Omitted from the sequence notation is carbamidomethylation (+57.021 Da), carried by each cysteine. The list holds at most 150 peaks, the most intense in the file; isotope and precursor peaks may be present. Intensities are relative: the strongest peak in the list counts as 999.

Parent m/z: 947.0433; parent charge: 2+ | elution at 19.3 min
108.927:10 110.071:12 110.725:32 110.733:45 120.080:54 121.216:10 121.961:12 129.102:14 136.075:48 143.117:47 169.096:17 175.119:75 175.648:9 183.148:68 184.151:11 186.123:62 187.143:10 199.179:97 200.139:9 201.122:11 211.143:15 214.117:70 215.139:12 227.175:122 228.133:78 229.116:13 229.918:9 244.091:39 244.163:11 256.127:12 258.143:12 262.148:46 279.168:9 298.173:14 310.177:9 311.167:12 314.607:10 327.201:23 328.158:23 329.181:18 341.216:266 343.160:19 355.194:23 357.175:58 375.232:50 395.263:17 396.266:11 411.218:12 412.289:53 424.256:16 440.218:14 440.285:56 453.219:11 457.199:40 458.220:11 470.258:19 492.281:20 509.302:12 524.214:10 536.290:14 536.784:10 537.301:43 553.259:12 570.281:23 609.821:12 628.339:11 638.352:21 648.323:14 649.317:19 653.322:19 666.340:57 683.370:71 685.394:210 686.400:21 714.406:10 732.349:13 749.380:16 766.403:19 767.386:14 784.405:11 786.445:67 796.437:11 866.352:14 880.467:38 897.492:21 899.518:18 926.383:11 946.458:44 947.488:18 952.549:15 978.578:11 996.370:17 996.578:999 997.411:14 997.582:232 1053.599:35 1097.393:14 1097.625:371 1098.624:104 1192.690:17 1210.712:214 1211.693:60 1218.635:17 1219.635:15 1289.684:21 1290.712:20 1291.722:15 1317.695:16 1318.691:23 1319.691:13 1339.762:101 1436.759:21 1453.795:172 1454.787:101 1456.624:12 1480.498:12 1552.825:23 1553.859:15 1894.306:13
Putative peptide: LLNVNELTPLTPNVISR (almost certain)
Mods: none
Chemical formula: C84H145N23O26
Calculated monoisotopic mass: 1892.0731 Da
Precursor mass error: -0.6 ppm
Intensity explained: 77%
Bond coverage: 13 of 16
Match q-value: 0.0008
Order taken from the database: P12-V14
Ion assignments: y1 = 175.119, internal-PL-28 = 183.148, internal-PL-28 M+1 = 184.151, internal-NV-28 = 186.123, internal-LT-28 = 187.143, a2 = 199.179, internal-LN-28 = 200.139, internal-IS = 201.122, internal-PL = 211.143, internal-NV = 214.117, internal-LT = 215.139, b2 = 227.175, internal-LN = 228.133, internal-NE = 244.091, y2 = 262.148, internal-LNV = 327.201, internal-NVN = 328.158, b3 = 341.216, internal-VNE = 343.160, internal-NEL = 357.175, y3 = 375.232, a4 = 412.289, internal-PNVI = 424.256, b4 = 440.285, internal-NVNE = 457.199, internal-NELT = 458.220, b5-17 = 537.301, b6-17 = 666.340, b6 = 683.370, y6 = 685.394, y6 M+1 = 686.400, y7 = 786.445, b8-17 = 880.467, b8 = 897.492, y8 = 899.518, y9-18 = 978.578, y9 = 996.578, y9 M+1 = 997.582, y10 = 1097.625, y10 M+1 = 1098.624, y11-18 = 1192.690, y11 = 1210.712, y12 = 1339.762, y13-17 = 1436.759, y13 = 1453.795, y13 M+1 = 1454.787

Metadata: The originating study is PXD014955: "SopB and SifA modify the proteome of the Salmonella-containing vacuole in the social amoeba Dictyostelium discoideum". Organisms in this study: Dictyostelium discoideum and Salmonella enterica subsp. enterica serovar Typhimurium str. 14028S. Recorded for this sample: fraction: gel slice 5. enzyme=trypsin. Precursors were fragmented using HCD; instrument: Q Exactive.